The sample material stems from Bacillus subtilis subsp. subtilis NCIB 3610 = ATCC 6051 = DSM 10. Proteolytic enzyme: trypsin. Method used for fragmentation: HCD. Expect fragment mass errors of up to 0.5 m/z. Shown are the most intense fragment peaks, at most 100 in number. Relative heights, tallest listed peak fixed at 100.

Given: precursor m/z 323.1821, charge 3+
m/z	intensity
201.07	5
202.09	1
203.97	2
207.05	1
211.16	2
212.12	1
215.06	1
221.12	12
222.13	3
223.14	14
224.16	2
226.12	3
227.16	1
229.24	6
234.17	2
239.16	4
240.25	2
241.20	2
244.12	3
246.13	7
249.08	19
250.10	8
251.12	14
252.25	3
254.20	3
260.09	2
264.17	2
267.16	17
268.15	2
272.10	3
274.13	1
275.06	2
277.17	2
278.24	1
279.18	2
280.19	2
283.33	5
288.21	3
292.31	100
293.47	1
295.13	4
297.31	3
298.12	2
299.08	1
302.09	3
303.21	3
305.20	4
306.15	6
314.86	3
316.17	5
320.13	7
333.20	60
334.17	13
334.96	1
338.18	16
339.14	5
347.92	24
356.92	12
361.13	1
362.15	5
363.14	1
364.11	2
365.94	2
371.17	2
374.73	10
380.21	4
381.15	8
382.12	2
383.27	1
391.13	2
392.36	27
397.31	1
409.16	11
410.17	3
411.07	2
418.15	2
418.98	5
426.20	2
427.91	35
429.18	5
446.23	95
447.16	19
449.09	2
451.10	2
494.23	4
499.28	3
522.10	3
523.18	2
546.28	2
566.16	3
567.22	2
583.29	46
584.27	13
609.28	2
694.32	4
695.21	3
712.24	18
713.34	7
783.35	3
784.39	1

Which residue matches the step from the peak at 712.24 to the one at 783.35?
The spacing of 71.11 matches alanine (A), whose residue mass is 71.04.

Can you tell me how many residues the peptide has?
A total of 9 residues.

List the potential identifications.
1) LAAEHLSAR [99%]

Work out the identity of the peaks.
y(5) 2+ = 292.31, y(4) = 446.23, y(3) = 333.20, y(5) = 583.29, y(8) 2+ = 427.91, y(7) 2+ = 392.36, y(4) 13C = 447.16, y(6) = 712.24, y(5) 13C = 584.27, y(6) 2+ = 356.92, y(2) = 246.13, y(6) 13C = 713.34, y(3)-NH3 = 316.17, y(7) = 783.35, y(7) 13C = 784.39

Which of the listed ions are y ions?
y2, y3, y4, y5, y6, y7 and y8.

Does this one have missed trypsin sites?
The peptide contains none.

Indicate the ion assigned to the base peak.
m/z: 292.31 | Ion: y(5) 2+ | Description: the last 5 residues (HLSAR), charge 2+

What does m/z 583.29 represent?
The ion y(5) gives the peak at m/z 583.29; it corresponds to the last 5 residues (HLSAR), charge 1+.